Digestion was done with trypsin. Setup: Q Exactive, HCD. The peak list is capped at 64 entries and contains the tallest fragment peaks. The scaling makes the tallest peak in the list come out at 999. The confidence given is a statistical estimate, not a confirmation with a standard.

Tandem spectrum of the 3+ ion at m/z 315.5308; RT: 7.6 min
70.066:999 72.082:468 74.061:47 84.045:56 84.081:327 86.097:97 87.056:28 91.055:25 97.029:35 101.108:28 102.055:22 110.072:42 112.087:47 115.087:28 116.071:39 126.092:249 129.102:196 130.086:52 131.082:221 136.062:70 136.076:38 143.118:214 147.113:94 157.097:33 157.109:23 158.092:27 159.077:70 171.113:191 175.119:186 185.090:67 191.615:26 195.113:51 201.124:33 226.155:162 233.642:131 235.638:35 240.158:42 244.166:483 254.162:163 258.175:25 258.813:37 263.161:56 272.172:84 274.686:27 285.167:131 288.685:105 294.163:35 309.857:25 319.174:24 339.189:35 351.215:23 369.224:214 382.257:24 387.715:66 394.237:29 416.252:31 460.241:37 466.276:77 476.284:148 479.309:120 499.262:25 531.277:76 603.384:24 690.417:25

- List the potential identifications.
  PRPKPPPR (99%)

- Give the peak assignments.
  {"70.066": "immonium P", "84.081": "immonium K-NH3", "101.108": "immonium K", "112.087": "immonium R-NH3", "157.109": "y1-H2O", "158.092": "y1-NH3", "175.119": "y1", "233.642": "y4++", "240.158": "b4++", "254.162": "b2", "272.172": "y2", "288.685": "b5++", "309.857": "precursor-NH3+++", "351.215": "b3", "369.224": "y3", "382.257": "int RPK", "466.276": "y4", "479.309": "b4"}

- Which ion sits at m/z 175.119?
  The ion observed at m/z 175.119 is y1. It represents the last residue (R), charge 1+.